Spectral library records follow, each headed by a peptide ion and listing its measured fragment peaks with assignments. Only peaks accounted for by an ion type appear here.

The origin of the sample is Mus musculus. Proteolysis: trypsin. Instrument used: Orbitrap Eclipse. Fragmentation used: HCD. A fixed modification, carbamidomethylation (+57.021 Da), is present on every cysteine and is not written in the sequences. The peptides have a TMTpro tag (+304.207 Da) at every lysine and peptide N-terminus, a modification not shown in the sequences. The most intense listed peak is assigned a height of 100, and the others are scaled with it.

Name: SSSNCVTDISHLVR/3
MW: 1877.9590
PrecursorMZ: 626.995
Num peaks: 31
110.0715 4 Imm-H
175.1192 13 y1
225.0983 3 int SH
262.6688 4 y4 2+
274.1878 6 y2
305.2147 6 whole tag
338.1822 5 int ISH
387.2718 9 y3
392.2468 8 b1
461.2688 6 b2-H2O
470.7643 5 y8 2+
479.2791 15 b2
524.3306 11 y4
548.3004 11 b3-H2O
566.3107 20 b3
594.3362 3 y5-NH3
611.3626 39 y5
652.3583 7 a4
662.3428 3 b4-H2O
680.3537 46 b4
724.4470 38 y6
812.3899 13 a5
839.4736 37 y7
840.3846 31 b5
922.5105 5 y8-H2O
923.4986 4 y8-NH3
939.4532 4 b6
940.5213 100 y8
1039.5897 20 y9
1155.5273 6 b8
1199.6219 5 y10
Probability: 0.99

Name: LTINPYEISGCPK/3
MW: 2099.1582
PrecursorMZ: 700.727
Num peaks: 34
136.0756 2 Imm-Y
201.1232 2 int IS
215.1390 1 int TI
228.1342 2 int IN
233.1283 13 int PY-CO
261.1232 7 int PY
274.6898 5 y2 2+
293.1127 2 int YE
305.0912 2 int SGC
305.2145 6 whole tag
354.7052 3 y3 2+
390.1661 20 int PYE
418.2985 9 b1
451.3201 18 y1
501.3356 3 b2-H2O
504.2088 2 int NPYE
519.3460 16 b2
548.3727 63 y2
604.4351 2 a3
614.4194 6 b3-H2O
632.4301 20 b3
708.4033 7 y3
718.4781 4 a4
746.4731 100 b4
765.4254 14 y4
843.5272 1 b5
852.4570 18 y5
965.5427 4 y6
978.5938 2 a6
1006.5892 6 b6
1094.5846 3 y7
1107.6375 2 a7
1135.6320 18 b7
1248.7156 2 b8
Probability: 0.99